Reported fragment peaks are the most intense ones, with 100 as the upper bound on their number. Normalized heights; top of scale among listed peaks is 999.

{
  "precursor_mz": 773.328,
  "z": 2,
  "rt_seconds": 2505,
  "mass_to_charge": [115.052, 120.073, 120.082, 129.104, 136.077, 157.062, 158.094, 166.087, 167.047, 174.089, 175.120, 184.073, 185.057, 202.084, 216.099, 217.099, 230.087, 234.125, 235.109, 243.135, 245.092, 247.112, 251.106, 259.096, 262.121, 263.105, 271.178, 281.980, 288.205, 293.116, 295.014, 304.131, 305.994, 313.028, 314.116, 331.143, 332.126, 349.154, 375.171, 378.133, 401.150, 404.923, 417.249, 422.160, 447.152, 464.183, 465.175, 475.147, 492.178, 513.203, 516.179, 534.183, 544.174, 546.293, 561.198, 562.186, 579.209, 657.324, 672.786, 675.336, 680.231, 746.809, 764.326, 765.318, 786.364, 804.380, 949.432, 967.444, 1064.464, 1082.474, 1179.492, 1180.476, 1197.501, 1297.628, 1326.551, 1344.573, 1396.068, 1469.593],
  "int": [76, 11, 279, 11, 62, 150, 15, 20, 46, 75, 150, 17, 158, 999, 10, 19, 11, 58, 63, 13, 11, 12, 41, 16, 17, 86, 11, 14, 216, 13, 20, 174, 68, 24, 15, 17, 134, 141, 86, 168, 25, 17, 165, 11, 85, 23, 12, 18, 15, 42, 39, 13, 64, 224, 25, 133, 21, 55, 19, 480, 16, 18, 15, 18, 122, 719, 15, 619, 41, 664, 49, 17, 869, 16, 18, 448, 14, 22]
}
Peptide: SNFDDYEEEELR (confidence 0.50); or SNFDDYEEEEIR (confidence 0.50)
What each peak is, taking the likeliest candidate: 120.08 -> imm. F; 136.08 -> imm. Y; 158.09 -> y1-NH3; 174.09 -> a2; 175.12 -> y1; 184.07 -> b2-H2O; 185.06 -> b2-NH3; 202.08 -> b2; 234.13 -> int NF-CO; 235.11 -> int FD-CO; 243.14 -> int EL; 259.10 -> int EE; 262.12 -> int NF; 263.11 -> int FD; 271.18 -> y2-NH3; 288.21 -> y2; 293.12 -> int YE; 331.14 -> b3-H2O; 332.13 -> b3-NH3; 349.15 -> b3; 378.13 -> int FDD; 417.25 -> y3; 422.16 -> int YEE; 447.15 -> b4-NH3; 464.18 -> b4; 492.18 -> int NFDD; 546.29 -> y4; 561.20 -> b5-H2O; 562.19 -> b5-NH3; 579.21 -> b5; 657.32 -> y5-H2O; 672.79 -> y10++; 675.34 -> y5; 764.33 -> precursor-H2O++; 786.36 -> y6-H2O; 804.38 -> y6; 949.43 -> y7-H2O; 967.44 -> y7; 1064.46 -> y8-H2O; 1082.47 -> y8; 1179.49 -> y9-H2O; 1180.48 -> y9-NH3; 1197.50 -> y9; 1326.55 -> y10-H2O; 1344.57 -> y10

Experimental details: Species sampled: Homo sapiens. Fragment ions were generated by HCD.